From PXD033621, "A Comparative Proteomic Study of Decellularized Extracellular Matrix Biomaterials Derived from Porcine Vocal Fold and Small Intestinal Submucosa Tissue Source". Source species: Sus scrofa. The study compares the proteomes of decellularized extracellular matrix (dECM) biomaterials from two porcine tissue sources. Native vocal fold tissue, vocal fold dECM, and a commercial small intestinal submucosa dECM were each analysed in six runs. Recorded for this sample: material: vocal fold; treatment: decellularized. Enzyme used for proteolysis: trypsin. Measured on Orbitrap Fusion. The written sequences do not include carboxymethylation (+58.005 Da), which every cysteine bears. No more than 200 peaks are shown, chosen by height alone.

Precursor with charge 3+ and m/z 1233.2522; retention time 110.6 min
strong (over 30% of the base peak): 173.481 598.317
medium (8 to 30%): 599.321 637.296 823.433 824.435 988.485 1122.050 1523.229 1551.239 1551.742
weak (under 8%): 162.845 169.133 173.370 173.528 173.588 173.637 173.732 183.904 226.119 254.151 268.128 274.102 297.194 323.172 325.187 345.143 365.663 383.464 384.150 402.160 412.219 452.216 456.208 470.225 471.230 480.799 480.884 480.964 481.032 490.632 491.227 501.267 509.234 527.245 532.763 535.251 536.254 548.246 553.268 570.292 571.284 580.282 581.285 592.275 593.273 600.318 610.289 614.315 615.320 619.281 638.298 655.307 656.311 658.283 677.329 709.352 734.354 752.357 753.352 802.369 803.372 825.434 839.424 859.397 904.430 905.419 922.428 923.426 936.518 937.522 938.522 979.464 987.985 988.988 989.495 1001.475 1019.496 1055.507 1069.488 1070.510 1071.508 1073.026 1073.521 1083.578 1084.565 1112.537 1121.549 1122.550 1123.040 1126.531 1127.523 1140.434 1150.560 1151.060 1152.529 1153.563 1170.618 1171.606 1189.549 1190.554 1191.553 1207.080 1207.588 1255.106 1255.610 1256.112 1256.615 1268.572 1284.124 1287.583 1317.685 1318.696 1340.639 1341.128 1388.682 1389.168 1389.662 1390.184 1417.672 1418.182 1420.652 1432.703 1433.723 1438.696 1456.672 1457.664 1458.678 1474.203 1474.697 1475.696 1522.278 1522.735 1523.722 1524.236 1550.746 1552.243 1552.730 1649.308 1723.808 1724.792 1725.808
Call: TGDAGPVGPP[+15.9949]GPP[+15.9949]GPP[+15.9949]GPP[+15.9949]GPPSGGFDFSFLPQPPQEK (0.70); alternatively anything else (0.30)
Precursor neutral mass: 3696.735 Da
Matched peaks: 226.119 [int(PQ)] | 254.151 [int(GPV)] | 268.128 [int(GPP[+15.9949])] | 274.102 [b3] | 323.172 [int(PQP)] | 325.187 [int(AGPV)] | 345.143 [b4] | 384.150 [b5-H2O] | 402.160 [b5] | 412.219 [y7(2+)] | 452.216 [int(PPQE)] | 501.267 [y4] | 509.234 [int(P[+15.9949]GPPSG)] | 535.251 [int(PP[+15.9949]GPP[+15.9949]G)] | 536.254 [int(PP[+15.9949]GPP[+15.9949]G) isotope] | 598.317 [y5] | 599.321 [y5 isotope] | 637.296 [b8-H2O] | 638.298 [b8-H2O isotope] | 655.307 [b8] | 656.311 [b8 isotope] | 677.329 [int(PQPPQE)] | 709.352 [y6-NH3] | 734.354 [b9-H2O] | 752.357 [b9] | 823.433 [y7] | 824.435 [y7 isotope] | 825.434 [y7 2nd isotope] | 922.428 [b11] | 923.426 [b11 isotope] | 936.518 [y8] | 937.522 [y8 isotope] | 938.522 [y8 2nd isotope] | 979.464 [y18-NH3(2+)] | 987.985 [y18(2+)] | 988.485 [y18(2+) isotope] | 988.988 [y18(2+) 2nd isotope] | 989.495 [y18(2+) 3rd isotope] | 1001.475 [b12-H2O] | 1073.026 [y20(2+)] | 1073.521 [y20(2+) isotope] | 1083.578 [y9] | 1112.537 [y21-H2O(2+)] | 1121.549 [y21(2+)] | 1122.050 [y21(2+) isotope] | 1122.550 [y21(2+) 2nd isotope] | 1170.618 [y10] | 1189.549 [b14] | 1190.554 [b14 isotope] | 1191.553 [b14 2nd isotope] | 1255.106 [y24(2+)] | 1317.685 [y11] | 1318.696 [y11 isotope] | 1388.682 [y27(2+)] | 1432.703 [y12] | 1456.672 [b17] | 1457.664 [b17 isotope] | 1458.678 [b17 2nd isotope] | 1550.746 [y31(2+)] | 1551.239 [y31(2+) isotope] | 1551.742 [y31(2+) 2nd isotope] | 1552.243 [y31(2+) 3rd isotope] | 1723.808 [b20]